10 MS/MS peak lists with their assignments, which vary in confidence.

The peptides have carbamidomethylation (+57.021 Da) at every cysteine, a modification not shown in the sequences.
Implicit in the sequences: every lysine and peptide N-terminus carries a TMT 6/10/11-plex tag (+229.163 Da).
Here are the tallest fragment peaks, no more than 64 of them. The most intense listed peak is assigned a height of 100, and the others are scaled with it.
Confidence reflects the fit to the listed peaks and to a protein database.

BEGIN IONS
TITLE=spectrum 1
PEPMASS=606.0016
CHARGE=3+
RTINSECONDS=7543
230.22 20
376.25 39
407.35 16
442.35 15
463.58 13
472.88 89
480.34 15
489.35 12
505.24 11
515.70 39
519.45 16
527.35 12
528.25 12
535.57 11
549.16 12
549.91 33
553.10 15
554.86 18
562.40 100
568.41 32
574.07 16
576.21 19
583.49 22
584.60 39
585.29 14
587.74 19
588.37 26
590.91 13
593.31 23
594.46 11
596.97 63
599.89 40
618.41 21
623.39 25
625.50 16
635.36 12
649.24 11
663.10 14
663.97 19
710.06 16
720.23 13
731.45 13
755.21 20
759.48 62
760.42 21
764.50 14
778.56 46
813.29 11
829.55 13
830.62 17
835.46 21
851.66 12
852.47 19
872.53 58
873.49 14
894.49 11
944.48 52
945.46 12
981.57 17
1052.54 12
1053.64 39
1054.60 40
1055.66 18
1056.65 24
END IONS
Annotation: 623.39 -> y5+, 760.42 -> y6+ +H, 944.48 -> y8+ +PS, 472.88 -> y8++, 442.35 -> b2+ +VI, 759.48 -> b5+ +YPG, 872.53 -> b6+ +L, 1056.65 -> b8+ +PS, 710.06 -> b11++ +HPQ, 778.56 -> b12++ +H, 562.40 -> b13+++ +E, 731.45 -> a5+, 588.37 -> b9-H2O++ or b3-NH3+, 873.49 -> b6+ iso1, 945.46 -> y8+ iso1
Best candidate: VIYPGLPSHPQHEL, probability 99%

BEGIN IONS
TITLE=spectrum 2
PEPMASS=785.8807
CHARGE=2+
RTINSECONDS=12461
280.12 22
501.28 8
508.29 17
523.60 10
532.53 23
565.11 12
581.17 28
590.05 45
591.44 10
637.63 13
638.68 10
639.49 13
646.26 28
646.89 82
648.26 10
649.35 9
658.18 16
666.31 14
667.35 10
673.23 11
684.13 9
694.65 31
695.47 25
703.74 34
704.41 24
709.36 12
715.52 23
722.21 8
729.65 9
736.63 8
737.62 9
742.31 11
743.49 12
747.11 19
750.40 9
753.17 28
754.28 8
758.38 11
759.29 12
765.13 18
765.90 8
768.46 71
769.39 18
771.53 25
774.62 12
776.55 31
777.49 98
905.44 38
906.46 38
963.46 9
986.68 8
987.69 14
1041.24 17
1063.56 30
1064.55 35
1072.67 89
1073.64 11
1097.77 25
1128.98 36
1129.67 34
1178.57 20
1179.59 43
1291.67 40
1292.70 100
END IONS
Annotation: 280.12 -> y2+ +NF, 508.29 -> y4+ +DI, 666.31 -> y6+ +GT, 905.44 -> b6+, 1063.56 -> b8+ +GT, 1178.57 -> b9+ +D, 1291.67 -> b10+ +I, 963.46 -> y9-H2O+, 758.38 -> b5-H2O+
Best candidate: VFNDAEGTDINF, probability 99%

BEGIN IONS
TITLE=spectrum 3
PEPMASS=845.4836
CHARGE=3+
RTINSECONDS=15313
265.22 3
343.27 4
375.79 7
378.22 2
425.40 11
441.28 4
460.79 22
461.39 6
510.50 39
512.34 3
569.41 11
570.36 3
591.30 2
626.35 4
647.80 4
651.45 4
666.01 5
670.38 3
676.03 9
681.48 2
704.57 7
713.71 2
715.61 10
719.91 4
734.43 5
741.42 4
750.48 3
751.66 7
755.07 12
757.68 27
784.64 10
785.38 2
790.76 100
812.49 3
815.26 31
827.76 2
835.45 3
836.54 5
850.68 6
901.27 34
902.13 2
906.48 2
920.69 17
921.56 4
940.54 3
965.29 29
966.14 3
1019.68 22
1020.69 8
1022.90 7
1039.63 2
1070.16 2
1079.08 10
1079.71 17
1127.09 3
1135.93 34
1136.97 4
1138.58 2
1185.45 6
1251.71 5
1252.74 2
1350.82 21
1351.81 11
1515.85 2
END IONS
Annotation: 265.22 -> y2+ +VF, 378.22 -> y3+ +L, 734.43 -> y7+, 835.45 -> y8+ +T, 906.48 -> y9+ +A, 1515.85 -> y15+, 343.27 -> b1+ +L, 651.45 -> b4+ +PPN, 750.48 -> b5+ +V, 425.40 -> b6++ +V, 460.79 -> b7++ +A, 1019.68 -> b8+ +V, 510.50 -> b8++, 666.01 -> b11++ +PDV, 715.61 -> b12++ +V, 815.26 -> b14++ +QA, 850.68 -> b15++ +A, 901.27 -> b16++ +T, 965.29 -> b18++ +GA, 1079.08 -> b20++ +DI, 1135.93 -> b21++ +L, 1185.45 -> b22++ +V, 1070.16 -> b20-H2O++, 920.69 -> b7+ or b17-H2O++, 1020.69 -> b8+ iso1
Best candidate: LPPNVVAVPDVVQAATGADILVF, probability 90%

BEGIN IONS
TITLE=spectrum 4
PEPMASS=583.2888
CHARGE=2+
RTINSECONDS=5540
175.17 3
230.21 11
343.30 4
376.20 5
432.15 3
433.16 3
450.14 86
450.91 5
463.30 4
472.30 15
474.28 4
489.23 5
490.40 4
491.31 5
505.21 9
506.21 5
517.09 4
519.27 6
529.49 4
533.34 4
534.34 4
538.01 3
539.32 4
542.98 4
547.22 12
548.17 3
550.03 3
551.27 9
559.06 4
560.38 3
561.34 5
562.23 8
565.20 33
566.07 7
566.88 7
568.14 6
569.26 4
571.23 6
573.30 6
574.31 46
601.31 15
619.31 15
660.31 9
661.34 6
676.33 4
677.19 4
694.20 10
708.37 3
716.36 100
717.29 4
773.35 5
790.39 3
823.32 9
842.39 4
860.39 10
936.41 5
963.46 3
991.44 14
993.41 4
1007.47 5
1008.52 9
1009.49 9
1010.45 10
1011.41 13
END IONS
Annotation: 175.17 -> y1+ +R, 450.14 -> y4+ +GSM, 565.20 -> y5+ +N[+0.9840], 694.20 -> y6+ +E, 823.32 -> y7+ +E, 343.30 -> b1+ +I, 472.30 -> b2+ +E, 601.31 -> b3+ +E, 716.36 -> b4+ +N[+0.9840], 773.35 -> b5+ +G, 860.39 -> b6+ +S, 991.44 -> b7+ +M, 376.20 -> y3-NH3+, 432.15 -> y4-H2O+, 547.22 -> y5-H2O+, 676.33 -> y6-H2O+, 842.39 -> b6-H2O+, 573.30 -> a3+, 963.46 -> a7+, 574.31 -> precursor-H2O++, 566.07 -> y5+ iso1, 717.29 -> b4+ iso1
Best candidate: IEEN[+0.9840]GSMR, probability 99%

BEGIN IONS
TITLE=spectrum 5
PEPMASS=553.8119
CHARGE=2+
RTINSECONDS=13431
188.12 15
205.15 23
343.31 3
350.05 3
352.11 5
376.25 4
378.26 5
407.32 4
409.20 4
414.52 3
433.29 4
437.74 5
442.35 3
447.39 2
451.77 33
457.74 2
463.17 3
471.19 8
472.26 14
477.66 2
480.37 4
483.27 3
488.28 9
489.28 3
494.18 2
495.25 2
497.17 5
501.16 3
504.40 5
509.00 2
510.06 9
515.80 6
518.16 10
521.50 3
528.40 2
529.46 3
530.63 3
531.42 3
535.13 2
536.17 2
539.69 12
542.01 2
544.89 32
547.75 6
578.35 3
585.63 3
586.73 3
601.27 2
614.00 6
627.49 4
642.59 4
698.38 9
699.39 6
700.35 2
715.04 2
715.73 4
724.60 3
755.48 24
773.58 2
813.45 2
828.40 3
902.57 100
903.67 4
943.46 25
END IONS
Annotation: 205.15 -> y1+ +W, 352.11 -> y2+ +F, 409.20 -> y3+ +G, 480.37 -> y4+ +A, 343.31 -> b1+ +I, 442.35 -> b2+ +V, 627.49 -> b4+ +NA, 698.38 -> b5+ +A, 755.48 -> b6+ +G, 902.57 -> b7+ +F, 188.12 -> y1-NH3+, 528.40 -> a3+, 544.89 -> precursor-H2O++, 903.67 -> b7+ iso1
Best candidate: IVNAAGFW, probability 99%

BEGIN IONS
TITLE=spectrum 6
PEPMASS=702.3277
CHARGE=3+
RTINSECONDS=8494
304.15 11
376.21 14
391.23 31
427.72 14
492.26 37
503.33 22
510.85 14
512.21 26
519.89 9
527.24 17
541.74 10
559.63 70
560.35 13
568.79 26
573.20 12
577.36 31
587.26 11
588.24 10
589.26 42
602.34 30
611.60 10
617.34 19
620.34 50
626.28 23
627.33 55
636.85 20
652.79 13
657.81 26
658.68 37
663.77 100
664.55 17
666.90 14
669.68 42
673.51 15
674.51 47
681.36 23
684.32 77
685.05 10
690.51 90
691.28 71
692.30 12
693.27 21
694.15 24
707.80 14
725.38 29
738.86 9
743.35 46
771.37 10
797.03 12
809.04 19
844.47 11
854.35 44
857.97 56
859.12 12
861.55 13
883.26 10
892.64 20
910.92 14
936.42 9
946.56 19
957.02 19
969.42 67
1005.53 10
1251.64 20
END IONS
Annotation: 304.15 -> y2+ +ER, 391.23 -> y3+ +S, 492.26 -> y4+ +T, 620.34 -> y5+ +Q, 854.35 -> y7+ +YA, 427.72 -> y7++, 969.42 -> y8+ +D, 541.74 -> y9++ +L, 725.38 -> b4+, 936.42 -> b6+ +PN, 568.79 -> b8++ +SL, 1251.64 -> b9+ +D, 626.28 -> b9++, 707.80 -> b10++ +Y, 743.35 -> b11++ +A, 857.97 -> b13++ +QT, 602.34 -> y5-H2O+, 627.33 -> b4-H3PO4+, 1005.53 -> b7-H2O+, 519.89 -> b8-H3PO4++, 577.36 -> b9-H3PO4++, 617.34 -> b9-H2O++, 809.04 -> b13-H3PO4++, 892.64 -> b14-H2O++, 957.02 -> b15-H2O++, 669.68 -> precursor-H3PO4+++
Best candidate: SQS[+79.9663]LPNSLDYAQTSER, probability 55% or S[+79.9663]QSLPNSLDYAQTSER, probability 40%
The fragments leave the site open.

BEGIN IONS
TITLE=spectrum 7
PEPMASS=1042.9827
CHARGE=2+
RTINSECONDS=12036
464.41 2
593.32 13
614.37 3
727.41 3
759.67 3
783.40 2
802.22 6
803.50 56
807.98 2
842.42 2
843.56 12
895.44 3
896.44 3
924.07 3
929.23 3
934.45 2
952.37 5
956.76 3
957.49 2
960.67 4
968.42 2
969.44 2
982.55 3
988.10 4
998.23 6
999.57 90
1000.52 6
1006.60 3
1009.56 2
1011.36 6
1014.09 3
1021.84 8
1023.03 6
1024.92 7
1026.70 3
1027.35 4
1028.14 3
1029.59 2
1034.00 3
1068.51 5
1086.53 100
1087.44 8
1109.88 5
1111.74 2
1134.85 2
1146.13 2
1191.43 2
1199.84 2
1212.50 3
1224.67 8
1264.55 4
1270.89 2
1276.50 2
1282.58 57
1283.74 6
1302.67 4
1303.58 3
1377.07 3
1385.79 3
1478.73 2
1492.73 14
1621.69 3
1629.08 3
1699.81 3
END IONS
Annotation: 1086.53 -> y10+, 1282.58 -> y12+ +PV, 1492.73 -> y14+ +PL, 1621.69 -> y15+ +E, 464.41 -> b2+ +SF, 593.32 -> b3+ +E, 803.50 -> b5+ +PL, 1385.79 -> b11+, 1699.81 -> b14+ +DQA, 1264.55 -> y12-H2O+, 999.57 -> b7+ or y9+, 1034.00 -> precursor-H2O++, 1087.44 -> y10+ iso1, 1283.74 -> y12+ iso1
Best candidate: SFEPLPVSPSDDQAM[+15.9949]GY, probability 99%

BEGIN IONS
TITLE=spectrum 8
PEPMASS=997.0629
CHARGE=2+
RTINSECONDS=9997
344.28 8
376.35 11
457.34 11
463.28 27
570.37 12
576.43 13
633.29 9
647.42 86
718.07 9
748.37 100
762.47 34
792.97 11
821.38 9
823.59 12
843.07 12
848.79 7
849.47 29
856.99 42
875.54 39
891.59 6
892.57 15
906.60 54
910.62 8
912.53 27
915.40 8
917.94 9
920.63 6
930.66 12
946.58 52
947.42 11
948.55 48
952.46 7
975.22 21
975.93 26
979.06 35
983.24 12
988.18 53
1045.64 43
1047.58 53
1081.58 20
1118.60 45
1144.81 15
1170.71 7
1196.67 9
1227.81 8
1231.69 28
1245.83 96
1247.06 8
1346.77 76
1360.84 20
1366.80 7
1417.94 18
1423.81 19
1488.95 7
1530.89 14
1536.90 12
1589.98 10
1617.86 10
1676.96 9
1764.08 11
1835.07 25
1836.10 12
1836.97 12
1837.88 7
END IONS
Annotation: 463.28 -> y2+ +SK, 576.43 -> y3+ +L, 647.42 -> y4+ +A, 762.47 -> y5+ +D, 875.54 -> y6+ +L, 946.58 -> y7+ +A, 1045.64 -> y8+ +V, 1144.81 -> y9+ +V, 1245.83 -> y10+ +T, 1360.84 -> y11+ +D, 1488.95 -> y12+ +Q, 1589.98 -> y13+ +T, 1676.96 -> y14+ +S, 633.29 -> b4+, 748.37 -> b5+ +D, 849.47 -> b6+ +T, 948.55 -> b7+ +V, 1047.58 -> b8+ +V, 1118.60 -> b9+ +A, 1231.69 -> b10+ +L, 1346.77 -> b11+ +D, 1530.89 -> b13+ +AL, 1617.86 -> b14+ +S, 1227.81 -> y10-H2O+, 821.38 -> a6+, 920.63 -> a7+, 376.35 -> y1+ or a2+, 988.18 -> precursor-H2O++, 947.42 -> y7+ iso1
Best candidate: SSTQDTVVALDALSK, probability 99%

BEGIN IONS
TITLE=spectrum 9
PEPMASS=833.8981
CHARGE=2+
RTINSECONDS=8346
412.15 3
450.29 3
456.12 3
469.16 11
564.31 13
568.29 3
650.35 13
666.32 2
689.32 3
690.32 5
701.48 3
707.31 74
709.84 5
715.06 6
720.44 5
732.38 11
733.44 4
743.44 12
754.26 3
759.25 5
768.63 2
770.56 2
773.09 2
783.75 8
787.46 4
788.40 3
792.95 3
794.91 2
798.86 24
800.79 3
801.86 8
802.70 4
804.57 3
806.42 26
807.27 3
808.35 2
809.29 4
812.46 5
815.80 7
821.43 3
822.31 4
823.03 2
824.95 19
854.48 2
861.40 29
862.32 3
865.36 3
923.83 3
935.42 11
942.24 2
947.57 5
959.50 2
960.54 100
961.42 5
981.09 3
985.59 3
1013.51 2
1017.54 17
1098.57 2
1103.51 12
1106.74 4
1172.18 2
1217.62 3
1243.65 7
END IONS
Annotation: 650.35 -> y6+, 707.31 -> y7+ +G, 806.42 -> y8+ +V, 935.42 -> y9+ +E, 1103.51 -> y11+ +PA, 1217.62 -> y12+ +N, 450.29 -> b2+ +GY, 564.31 -> b3+ +N, 732.38 -> b5+ +PA, 861.40 -> b6+ +E, 960.54 -> b7+ +V, 1017.54 -> b8+ +G, 1243.65 -> b10+ +PE, 689.32 -> y7-H2O+, 690.32 -> y7-NH3+, 824.95 -> precursor-H2O++, 733.44 -> b5+ iso1, 807.27 -> y8+ iso1, 862.32 -> b6+ iso1, 961.42 -> b7+ iso1
Best candidate: GYNPAEVGPEGQGY, probability 99%

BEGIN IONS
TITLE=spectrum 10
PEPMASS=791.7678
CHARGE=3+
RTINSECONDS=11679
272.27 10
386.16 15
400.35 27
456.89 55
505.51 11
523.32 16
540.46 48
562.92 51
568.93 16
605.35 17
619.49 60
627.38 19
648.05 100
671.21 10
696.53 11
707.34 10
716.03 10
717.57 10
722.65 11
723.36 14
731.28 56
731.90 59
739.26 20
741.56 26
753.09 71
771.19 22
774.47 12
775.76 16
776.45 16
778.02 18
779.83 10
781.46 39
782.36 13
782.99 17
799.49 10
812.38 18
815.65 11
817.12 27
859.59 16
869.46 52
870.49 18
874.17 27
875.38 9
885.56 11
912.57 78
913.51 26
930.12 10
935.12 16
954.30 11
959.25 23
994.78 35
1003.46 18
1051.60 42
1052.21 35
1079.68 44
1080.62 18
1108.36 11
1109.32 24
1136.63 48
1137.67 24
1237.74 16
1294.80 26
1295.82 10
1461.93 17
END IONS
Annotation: 272.27 -> y2+ +PR, 627.38 -> y6+, 741.56 -> y7+ +N, 812.38 -> y8+ +A, 869.46 -> y9+ +G, 1079.68 -> y11+ +PI, 540.46 -> y11++, 1136.63 -> y12+ +G, 568.93 -> y12++, 1461.93 -> y15+ +PDL, 731.28 -> y15++, 523.32 -> b3+ +GVH, 799.49 -> b5+ +FE, 400.35 -> b5++, 912.57 -> b6+ +L, 456.89 -> b6++, 505.51 -> b7++ +P, 562.92 -> b8++ +D, 1237.74 -> b9+ +L, 619.49 -> b9++, 1294.80 -> b10+ +G, 648.05 -> b10++, 753.09 -> b12++ +PI, 781.46 -> b13++ +G, 817.12 -> b14++ +A, 874.17 -> b15++ +N, 959.25 -> b17++ +GL, 1051.60 -> b19++ +AN, 722.65 -> y15-H2O++, 386.16 -> y3+ or b2+, 696.53 -> b11++ or y20+++, 994.78 -> y19++ or b18++, 870.49 -> y9+ iso1, 913.51 -> b6+ iso1, 1080.62 -> y11+ iso1, 1137.67 -> y12+ iso1, 1295.82 -> b10+ iso1
Best candidate: GVHFELPDLGPIGANGLANPR, probability 99%

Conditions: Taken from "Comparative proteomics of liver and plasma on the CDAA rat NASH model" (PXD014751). Organism(s): Rattus norvegicus. Experimental condition: strain: Han Wistar (RjHan:WI); time: 12 weeks on diet; diet: CDAA and CSAA animals mixed in one TMT plex. Proteolysis was carried out with trypsin. Fragment spectra were generated by CID and measured on Orbitrap Fusion Lumos. MS2 resolution: low (0.5 m/z tolerance).